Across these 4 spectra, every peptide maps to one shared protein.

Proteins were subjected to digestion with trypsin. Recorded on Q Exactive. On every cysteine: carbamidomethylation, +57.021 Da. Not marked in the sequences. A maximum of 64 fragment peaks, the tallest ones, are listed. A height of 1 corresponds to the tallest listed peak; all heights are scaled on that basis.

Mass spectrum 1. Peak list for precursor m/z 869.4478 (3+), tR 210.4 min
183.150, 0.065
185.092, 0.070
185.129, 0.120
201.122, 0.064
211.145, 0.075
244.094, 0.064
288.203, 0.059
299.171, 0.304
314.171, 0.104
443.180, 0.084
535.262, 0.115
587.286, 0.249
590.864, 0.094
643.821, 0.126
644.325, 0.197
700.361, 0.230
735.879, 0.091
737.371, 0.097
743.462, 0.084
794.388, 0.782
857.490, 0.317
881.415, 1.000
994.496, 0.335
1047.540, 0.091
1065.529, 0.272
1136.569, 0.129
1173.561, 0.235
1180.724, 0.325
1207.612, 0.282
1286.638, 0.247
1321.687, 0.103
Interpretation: LANPSYGDLNQLIAAAISGTTCSLR
Confidence: 99%
Interpreted peaks: 185.092 [int. PS]; 185.129 [b2]; 201.122 [int. IS]; 288.203 [y2]; 299.171 [b3]; 535.262 [y4]; 737.371 [y6]; 794.388 [y7]; 881.415 [y8]; 994.496 [y9]; 1047.540 [y10-H2O]; 1065.529 [y10]; 1136.569 [y11]; 1173.561 [b11]; 1207.612 [y12]; 1286.638 [b12]

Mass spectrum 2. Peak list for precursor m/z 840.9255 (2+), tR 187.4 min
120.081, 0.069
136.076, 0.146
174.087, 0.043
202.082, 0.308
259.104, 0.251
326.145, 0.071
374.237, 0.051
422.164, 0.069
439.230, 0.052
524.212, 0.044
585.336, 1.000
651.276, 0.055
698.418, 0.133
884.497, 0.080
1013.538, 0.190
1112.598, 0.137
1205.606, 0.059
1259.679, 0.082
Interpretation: NSGYFVEWIPNNLK
Confidence: 99%
Interpreted peaks: 120.081 [imm F]; 136.076 [imm Y]; 174.087 [a2]; 202.082 [b2]; 259.104 [b3]; 326.145 [int. PNN]; 374.237 [y3]; 422.164 [b4]; 439.230 [int. IPNN]; 585.336 [y5]; 651.276 [b6-NH3]; 698.418 [y6]; 884.497 [y7]; 1013.538 [y8]; 1112.598 [y9]; 1259.679 [y10]

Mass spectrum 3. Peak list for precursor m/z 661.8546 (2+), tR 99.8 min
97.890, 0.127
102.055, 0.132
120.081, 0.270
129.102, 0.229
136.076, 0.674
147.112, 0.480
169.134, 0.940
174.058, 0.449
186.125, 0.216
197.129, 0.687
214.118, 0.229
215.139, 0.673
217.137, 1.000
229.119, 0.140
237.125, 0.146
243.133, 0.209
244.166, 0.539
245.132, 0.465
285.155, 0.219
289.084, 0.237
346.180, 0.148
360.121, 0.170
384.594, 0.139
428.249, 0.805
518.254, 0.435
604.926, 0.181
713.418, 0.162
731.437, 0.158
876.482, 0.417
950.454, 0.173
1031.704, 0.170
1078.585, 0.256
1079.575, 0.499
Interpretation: IMTTYSVVPSPK
Confidence: 99%
Interpreted peaks: 129.102 [y1-H2O]; 136.076 [imm Y]; 147.112 [y1]; 169.134 [int. VP-CO]; 197.129 [int. VP]; 217.137 [a2]; 244.166 [y2]; 245.132 [b2]; 346.180 [b3]; 428.249 [y4]; 713.418 [y7]; 876.482 [y8]; 1078.585 [y10]

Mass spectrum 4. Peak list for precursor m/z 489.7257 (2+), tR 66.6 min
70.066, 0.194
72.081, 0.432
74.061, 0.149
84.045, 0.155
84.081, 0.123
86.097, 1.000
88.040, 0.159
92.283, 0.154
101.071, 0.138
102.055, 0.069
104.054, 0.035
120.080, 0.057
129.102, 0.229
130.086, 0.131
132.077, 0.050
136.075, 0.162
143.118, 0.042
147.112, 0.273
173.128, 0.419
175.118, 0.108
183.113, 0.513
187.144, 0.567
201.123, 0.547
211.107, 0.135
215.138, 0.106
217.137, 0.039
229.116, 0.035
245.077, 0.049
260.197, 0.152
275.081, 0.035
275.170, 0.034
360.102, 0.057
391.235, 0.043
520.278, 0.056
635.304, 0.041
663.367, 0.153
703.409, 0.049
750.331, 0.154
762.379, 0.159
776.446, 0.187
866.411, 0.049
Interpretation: EVDDEMLK
Confidence: 99%
Interpreted peaks: 72.081 [imm V]; 84.045 [imm E-H2O]; 84.081 [imm K-NH3]; 86.097 [imm L/I]; 88.040 [imm D]; 102.055 [a1]; 104.054 [imm M]; 129.102 [y1-H2O]; 130.086 [y1-NH3]; 147.112 [y1]; 201.123 [a2]; 211.107 [b2-H2O]; 229.116 [b2]; 245.077 [int. DE]; 260.197 [y2]; 360.102 [int. DDE]; 391.235 [y3]; 520.278 [y4]; 635.304 [y5]; 750.331 [y6]

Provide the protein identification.
Tubulin beta chain (TUB3, B8BRR6, Thalassiosira pseudonana).

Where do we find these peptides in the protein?
IMTTYSVVPSPK (164-175), LANPSYGDLNQLIAAAISGTTCSLR (218-242), EVDDEMLK (326-333), NSGYFVEWIPNNLK (338-351).

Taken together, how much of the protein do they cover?
59 of the 449 residues, or 13%.